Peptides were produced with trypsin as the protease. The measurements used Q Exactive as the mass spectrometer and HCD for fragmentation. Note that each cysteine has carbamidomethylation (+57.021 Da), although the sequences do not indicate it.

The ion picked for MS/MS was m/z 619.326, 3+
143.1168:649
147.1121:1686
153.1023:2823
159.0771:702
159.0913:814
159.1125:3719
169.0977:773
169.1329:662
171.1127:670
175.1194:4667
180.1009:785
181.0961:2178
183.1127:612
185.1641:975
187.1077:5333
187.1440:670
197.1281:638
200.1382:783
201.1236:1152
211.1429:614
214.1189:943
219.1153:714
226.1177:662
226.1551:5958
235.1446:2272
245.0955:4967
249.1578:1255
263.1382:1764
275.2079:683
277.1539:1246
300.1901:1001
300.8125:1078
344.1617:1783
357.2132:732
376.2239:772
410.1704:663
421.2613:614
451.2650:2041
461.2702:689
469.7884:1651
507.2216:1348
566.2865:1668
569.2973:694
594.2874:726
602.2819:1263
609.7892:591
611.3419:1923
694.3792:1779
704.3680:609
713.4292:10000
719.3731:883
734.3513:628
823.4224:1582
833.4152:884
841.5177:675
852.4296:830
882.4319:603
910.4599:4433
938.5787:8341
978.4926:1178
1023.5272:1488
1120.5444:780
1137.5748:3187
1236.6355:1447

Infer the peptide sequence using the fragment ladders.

For precursor m/z 619.326 and charge 3+: neutral mass 1854.956 Da.

The y-ion series, read from the C-terminus, with a start of 19.018 (water plus a proton):
y1 175.1194: +156.1016 = R
y3 451.2650: +276.1456 = possibly L/I + Y
y4 566.2865: +115.0215 = D
y5 694.3792: +128.0927 = K
y6 823.4224: +129.0432 = E
y7 910.4599: +87.0375 = S
y8 1023.5272: +113.0673 = L/I
y9 1137.5748: +114.0476 = N
y10 1236.6355: +99.0607 = V
Subtract the last y ion from the whole peptide (MH+): 619.33 = residues left unassigned

Start at 1.007 (a proton) and follow the b series from the N-terminus:
b2 245.0955: +244.0882 = possibly D + E, or M(+15.99) + P
b3 344.1617: +99.0662 = V
b4 507.2216: +163.0599 = Y
b6 719.3731: +212.1515 = possibly L/I + V
b7 833.4152: +114.0421 = N

Given the precursor mass, the b ion at 507.2216 and the y ion at 1236.6355 break bonds that are 113.11 apart: L/I

Sequence with mass gaps: (244.0882 Da)VYLVNLSEKD(276.1456 Da)R. L stands for leucine or isoleucine, which have the same mass.

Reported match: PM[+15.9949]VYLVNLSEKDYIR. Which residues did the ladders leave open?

PM[+15.9949] accounts for the 244.0882 gap (calc. 244.088).
YI accounts for the 276.1456 gap (calc. 276.147).
Whole peptide: calculated 1854.955 Da, measured 1854.956.

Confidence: highly likely, 90%
Runners-up: P[+15.9949]MVYLVNLSEKDYIR (less likely, 10%)
Assigned peaks, taking the likeliest candidate:
y1 175.1194
b2-64 181.0961
b2 245.0955
b3 344.1617
internal-M[+15.9949]VY 410.1704
y3 451.2650
b4 507.2216
y4 566.2865
y9^2+ 569.2973
y5 694.3792
b6 719.3731
y6 823.4224
b7 833.4152
y7 910.4599
y8 1023.5272
y9-17 1120.5444
y9 1137.5748
y10 1236.6355